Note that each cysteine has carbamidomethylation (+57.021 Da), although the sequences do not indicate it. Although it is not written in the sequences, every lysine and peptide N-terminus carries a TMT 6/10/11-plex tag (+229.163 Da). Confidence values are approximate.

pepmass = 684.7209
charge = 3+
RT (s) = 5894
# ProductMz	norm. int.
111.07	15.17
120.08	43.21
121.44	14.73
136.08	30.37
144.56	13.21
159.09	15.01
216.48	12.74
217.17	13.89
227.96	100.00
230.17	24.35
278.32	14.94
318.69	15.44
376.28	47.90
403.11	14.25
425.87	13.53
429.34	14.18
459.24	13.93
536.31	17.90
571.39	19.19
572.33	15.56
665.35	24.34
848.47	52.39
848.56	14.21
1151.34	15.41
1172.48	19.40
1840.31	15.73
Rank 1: NDLIYVIIDVECK [high, 99%]
PTMs: only the fixed ones | Formula: C87[13C]8H156N18[15N]2O27S | Share of listed intensity explained: 37% | Backbone bonds with an ion: 6 of 12 | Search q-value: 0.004 | From protein: Cytosolic Prostaglandin E synthase (cPges, Q9VH95)
Matched peaks: b5 at 848.47; y1 at 376.28; immonium Y at 136.08; tag ion at 230.17; y3 at 665.35; y2 at 536.31; b3 at 572.33; b2 at 459.24

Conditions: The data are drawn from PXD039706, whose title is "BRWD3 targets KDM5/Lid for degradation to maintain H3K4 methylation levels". The sample is from Drosophila melanogaster. Conditions of this sample: material: embryos; time: 18-24 h after egg laying; extract: anti-HA immunoprecipitation; mixed conditions: BRWD3-HA IP and Oregon-R control IP, 3 replicates each. Proteins were subjected to digestion with trypsin. Spectra from Orbitrap Fusion, fragmentation method HCD.